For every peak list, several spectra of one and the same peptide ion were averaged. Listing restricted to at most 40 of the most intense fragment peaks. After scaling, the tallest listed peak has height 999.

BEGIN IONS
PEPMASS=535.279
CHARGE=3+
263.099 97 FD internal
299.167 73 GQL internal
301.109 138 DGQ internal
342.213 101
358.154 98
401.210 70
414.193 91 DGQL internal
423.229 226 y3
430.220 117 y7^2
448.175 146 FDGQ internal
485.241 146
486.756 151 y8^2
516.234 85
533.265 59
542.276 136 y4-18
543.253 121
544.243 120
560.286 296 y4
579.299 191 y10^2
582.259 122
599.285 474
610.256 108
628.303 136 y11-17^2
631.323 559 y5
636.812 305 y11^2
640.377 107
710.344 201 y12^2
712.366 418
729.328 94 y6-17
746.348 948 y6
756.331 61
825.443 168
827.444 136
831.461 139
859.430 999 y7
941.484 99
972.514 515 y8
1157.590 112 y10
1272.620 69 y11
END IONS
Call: ALFDGQLLDAHFTR
How sure: 99%
Next best: none close
Formula: C73H110N20O21
Intensity explained: 68%
Cleavages seen: 9 of 13
Stretches of unproven order: A1-L2, G5-Q6, F12-R14

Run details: The sample was sourced from Zea mays. The fragmentation method was CID.